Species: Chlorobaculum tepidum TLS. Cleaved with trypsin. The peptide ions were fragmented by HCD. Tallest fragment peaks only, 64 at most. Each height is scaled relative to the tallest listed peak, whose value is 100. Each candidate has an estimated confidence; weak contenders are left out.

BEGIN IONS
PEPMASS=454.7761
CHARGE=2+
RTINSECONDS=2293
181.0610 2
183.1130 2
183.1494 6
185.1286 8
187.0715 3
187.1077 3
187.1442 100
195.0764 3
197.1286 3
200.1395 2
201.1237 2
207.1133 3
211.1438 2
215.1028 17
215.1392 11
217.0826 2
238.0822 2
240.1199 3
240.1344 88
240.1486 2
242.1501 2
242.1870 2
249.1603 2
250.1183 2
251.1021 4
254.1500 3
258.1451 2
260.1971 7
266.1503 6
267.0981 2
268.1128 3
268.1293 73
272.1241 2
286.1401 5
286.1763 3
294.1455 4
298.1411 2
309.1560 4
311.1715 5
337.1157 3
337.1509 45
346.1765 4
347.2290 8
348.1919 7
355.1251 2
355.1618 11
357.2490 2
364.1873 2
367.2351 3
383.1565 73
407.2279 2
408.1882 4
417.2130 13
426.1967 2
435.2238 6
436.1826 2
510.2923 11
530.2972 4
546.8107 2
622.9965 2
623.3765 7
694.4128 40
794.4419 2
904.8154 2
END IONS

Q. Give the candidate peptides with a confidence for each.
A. TIALYSIK
Confidence: secure

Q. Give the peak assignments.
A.
187.1442  a2
694.4128  y6
510.2923  y4
215.1392  b2
347.2290  y3
260.1971  y2
623.3765  y5
348.1919  internal-ALY
435.2238  internal-ALYS
346.1765  internal-LYS-18
197.1286  b2-18
286.1763  b3
242.1870  y2-18
364.1873  internal-LYS

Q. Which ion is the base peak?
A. The signal at m/z 187.1442 is annotated a2: the first 2 residues (TI), charge 1+, minus CO.

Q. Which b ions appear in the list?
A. b2 and b3.

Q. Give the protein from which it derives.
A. ATPase, ParA family (CT0883, Q8KE10), residues 3 to 10.